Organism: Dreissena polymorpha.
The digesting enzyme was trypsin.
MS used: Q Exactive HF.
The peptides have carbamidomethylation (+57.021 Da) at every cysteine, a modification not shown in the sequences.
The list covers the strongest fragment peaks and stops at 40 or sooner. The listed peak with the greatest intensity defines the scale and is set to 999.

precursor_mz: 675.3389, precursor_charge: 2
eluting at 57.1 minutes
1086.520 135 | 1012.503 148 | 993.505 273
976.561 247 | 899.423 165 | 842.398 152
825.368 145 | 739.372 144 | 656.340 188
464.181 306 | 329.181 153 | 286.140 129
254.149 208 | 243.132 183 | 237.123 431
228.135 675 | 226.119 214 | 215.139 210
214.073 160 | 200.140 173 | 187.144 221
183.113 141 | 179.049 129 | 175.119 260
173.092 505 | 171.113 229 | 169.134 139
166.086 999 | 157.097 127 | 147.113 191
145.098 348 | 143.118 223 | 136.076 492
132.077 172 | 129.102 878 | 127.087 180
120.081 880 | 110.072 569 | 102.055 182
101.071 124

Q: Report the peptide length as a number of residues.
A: A total of 14 residues.

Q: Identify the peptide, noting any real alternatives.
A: {"GGLEGDNKAGLTAF": "confident"}

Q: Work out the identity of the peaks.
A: y1 166.086 | immonium F 120.081 | b3 228.135 | y2 237.123 | y10 993.505 | immonium E 102.055 | a3 200.140 | b10 899.423 | b9 842.398 | b11 1012.503 | b9-NH3 825.368

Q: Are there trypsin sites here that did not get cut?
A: Missed sites: 1, after K8.

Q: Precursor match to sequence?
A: That is an error of +0.7 ppm, since the calculated m/z is 675.3384.

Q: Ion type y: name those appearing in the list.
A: y1, y2 and y10.